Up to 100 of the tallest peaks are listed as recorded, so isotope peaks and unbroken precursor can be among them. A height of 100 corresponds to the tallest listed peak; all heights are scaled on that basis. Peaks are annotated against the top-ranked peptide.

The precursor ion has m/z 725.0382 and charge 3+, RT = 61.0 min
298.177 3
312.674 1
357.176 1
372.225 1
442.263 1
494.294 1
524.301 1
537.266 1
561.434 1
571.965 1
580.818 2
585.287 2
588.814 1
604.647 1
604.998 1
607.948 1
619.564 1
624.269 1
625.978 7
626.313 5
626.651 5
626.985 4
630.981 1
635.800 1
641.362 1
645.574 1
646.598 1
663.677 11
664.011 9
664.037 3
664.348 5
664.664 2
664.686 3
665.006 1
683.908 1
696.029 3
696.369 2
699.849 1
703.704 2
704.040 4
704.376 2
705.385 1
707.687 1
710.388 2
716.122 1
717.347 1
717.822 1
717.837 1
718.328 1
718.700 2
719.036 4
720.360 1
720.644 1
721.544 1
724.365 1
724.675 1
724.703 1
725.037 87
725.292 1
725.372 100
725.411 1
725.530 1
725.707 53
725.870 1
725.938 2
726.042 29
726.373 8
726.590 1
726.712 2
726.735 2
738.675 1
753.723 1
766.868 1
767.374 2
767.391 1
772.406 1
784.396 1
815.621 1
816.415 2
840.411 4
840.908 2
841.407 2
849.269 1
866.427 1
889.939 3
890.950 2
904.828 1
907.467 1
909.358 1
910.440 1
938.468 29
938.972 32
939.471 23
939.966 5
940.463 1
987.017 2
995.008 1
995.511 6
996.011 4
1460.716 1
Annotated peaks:
585.287	y10^2+
635.800	y11^2+
717.347	y12^2+
766.868	y13^2+
840.411	y14^2+
889.939	y15^2+
938.468	y16^2+
625.978	y16^3+
995.008	y17^2+
663.677	y17^3+
696.029	y18^3+
298.177	b3
494.294	b5
641.362	b6
580.818	b10^2+
703.704	precursor-64^3+
719.036	precursor-18^3+
725.037	precursor^3+
626.313	y16^3+ M+1
626.651	y16^3+ M+2
626.985	y16^3+ M+3
664.011	y17^3+ M+1
664.348	y17^3+ M+2
664.686	y17^3+ M+3
696.369	y18^3+ M+1
704.040	precursor-64^3+ M+1
704.376	precursor-64^3+ M+2
725.372	precursor^3+ M+1
725.707	precursor^3+ M+2
726.042	precursor^3+ M+3
767.374	y13^2+ M+1
840.908	y14^2+ M+1
841.407	y14^2+ M+2
938.972	y16^2+ M+1
939.471	y16^2+ M+2
939.966	y16^2+ M+3
Peptide call: SPLPVFVYTRPVFSDM(+15.99)SSK
Est. probability: 0.99
Not ruled out: nothing close
Elemental formula: C100H153N23O29S
Monoisotopic mass: 2172.0925 Da
Mass error: +0.1 ppm
Share of listed intensity explained: 83%
Bond coverage: 10 of 18
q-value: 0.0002
From protein: Hyaluronidase (LOC509761, F1MZM9)
Residues: 295-313
Protein's organism: Bos taurus
Measured neutral mass: 2172.093 Da

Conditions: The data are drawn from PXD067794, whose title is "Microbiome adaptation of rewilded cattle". The sample material stems from Bos taurus. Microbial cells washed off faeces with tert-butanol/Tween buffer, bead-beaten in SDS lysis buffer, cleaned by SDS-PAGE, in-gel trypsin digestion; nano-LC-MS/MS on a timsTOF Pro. Conditions of this sample: material: feces; setting: rewilded free-ranging herd, forest and coastal foraging; extract: microbial cell protein, in-gel tryptic digest. The sample was digested using trypsin. The instrument was timsTOF Pro.